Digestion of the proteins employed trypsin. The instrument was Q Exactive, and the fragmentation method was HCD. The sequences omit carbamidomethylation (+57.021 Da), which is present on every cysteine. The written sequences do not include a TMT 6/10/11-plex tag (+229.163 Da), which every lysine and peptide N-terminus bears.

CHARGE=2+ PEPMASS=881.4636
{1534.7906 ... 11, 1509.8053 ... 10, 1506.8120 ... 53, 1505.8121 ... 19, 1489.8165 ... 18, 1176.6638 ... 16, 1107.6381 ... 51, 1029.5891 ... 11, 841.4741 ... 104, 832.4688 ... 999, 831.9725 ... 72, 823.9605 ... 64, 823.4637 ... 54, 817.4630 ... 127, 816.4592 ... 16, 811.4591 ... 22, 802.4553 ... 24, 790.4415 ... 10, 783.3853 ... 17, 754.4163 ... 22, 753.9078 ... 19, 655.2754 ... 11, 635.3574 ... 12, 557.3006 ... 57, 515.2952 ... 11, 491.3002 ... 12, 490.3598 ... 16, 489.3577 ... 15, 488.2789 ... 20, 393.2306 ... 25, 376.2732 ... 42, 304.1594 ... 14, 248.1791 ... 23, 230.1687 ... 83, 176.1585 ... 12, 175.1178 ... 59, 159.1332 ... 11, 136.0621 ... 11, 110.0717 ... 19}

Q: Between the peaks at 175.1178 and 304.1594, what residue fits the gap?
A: Gap: 129.0416 | Match: glutamate (E) | Residue mass: 129.0426

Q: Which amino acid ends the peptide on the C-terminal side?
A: Arginine (R).

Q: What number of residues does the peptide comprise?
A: Peptide length = 10 residues.

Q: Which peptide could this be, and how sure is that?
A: YIEKDS[Phospho]ALER
Certainty: high, 99%
Other candidates: n/a

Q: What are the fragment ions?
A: 175.1178 = y1, 304.1594 = y2, 488.2789 = y4, 655.2754 = y5, 393.2306 = b1, 635.3574 = b3, 1107.6381 = b5, 557.3006 = y5-H3PO4, 1029.5891 = y7-H3PO4, 515.2952 = y7-H3PO4(2+), 1176.6638 = b6-H3PO4, 1489.8165 = b9-H3PO4, 832.4688 = precursor-H3PO4(2+), 230.1687 = tag ion

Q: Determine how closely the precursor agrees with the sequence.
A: Theory gives m/z 881.4631; the error is then +0.6 ppm.

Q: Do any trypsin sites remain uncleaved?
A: The sequence shows 1: after K4.